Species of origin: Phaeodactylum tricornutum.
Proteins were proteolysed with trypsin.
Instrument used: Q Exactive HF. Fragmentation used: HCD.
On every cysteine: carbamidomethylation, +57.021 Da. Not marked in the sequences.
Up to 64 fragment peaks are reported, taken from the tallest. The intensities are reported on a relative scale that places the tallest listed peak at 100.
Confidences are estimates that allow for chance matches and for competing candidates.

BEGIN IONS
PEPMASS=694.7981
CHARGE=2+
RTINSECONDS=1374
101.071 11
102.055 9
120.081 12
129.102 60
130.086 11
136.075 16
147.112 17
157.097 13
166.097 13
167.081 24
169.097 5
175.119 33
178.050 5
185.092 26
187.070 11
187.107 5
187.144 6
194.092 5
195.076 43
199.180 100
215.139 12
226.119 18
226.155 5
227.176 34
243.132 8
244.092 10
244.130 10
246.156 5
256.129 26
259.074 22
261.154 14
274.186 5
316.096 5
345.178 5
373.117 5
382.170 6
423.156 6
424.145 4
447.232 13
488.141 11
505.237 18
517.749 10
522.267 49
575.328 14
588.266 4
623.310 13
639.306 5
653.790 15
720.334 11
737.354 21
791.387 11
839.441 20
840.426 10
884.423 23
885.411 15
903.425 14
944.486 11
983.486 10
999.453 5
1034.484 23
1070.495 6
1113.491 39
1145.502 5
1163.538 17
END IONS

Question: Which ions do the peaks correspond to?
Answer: {"y1": 175.119, "y4": 522.267, "y5": 623.310, "y6": 737.354, "y7": 884.423, "y8": 999.453, "y10": 1113.491, "y4-17": 505.237, "y6-17": 720.334, "b2-17": 259.074, "b3-17": 316.096, "b4-17": 373.117, "b5-17": 488.141, "a1": 101.071, "imm F": 120.081, "imm Y": 136.075}

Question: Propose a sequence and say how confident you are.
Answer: QM[Oxidation]GGDFNTPSYR 99%

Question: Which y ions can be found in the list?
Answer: y1, y4, y5, y6, y7, y8 and y10.

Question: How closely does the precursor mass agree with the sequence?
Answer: The error is -0.7 ppm, given a calculated m/z of 694.7986.

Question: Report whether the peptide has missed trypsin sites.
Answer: None.

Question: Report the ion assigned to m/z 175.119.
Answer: m/z 175.119: y1, the last residue (R), charge 1+.